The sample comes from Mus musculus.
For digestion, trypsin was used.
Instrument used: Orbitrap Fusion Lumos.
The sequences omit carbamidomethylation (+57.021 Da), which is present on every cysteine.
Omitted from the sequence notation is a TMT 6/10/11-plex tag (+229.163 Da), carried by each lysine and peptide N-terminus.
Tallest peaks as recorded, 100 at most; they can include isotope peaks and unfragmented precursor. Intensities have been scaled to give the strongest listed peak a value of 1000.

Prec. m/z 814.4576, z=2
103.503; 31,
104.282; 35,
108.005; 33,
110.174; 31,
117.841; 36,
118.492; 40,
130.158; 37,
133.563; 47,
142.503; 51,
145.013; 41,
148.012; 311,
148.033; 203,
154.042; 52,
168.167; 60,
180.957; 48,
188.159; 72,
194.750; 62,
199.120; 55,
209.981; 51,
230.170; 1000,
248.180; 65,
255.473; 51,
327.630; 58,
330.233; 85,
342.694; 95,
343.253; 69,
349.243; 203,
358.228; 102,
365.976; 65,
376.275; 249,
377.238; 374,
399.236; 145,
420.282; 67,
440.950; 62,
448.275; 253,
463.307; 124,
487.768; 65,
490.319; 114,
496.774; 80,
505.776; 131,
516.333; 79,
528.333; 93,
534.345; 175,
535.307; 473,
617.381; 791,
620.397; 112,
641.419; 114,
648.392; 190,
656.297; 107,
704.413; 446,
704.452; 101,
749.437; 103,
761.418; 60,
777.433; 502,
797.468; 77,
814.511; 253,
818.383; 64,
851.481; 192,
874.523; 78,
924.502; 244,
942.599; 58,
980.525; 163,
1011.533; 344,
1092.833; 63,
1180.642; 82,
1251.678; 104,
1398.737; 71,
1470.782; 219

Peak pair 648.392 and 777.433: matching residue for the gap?
Gap: 129.041 | Match: glutamate (E) | Residue mass: 129.043

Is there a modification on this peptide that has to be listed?
Nope.

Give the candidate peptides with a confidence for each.
FASLEFSPGSK, 99%

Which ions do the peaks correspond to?
230.170 tag ion
349.243 a1
376.275 y1
377.238 b1
420.282 a2
448.275 b2
463.307 y2
535.307 b3
617.381 y4
620.397 a4
648.392 b4
704.413 y5
749.437 a5
777.433 b5
851.481 y6
924.502 b6
980.525 y7
1011.533 b7
1180.642 y9
1251.678 y10

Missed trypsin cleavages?
No missed cleavages.

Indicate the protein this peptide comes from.
ER membrane protein complex subunit 1 (Emc1, Q8C7X2), residues 43 to 53.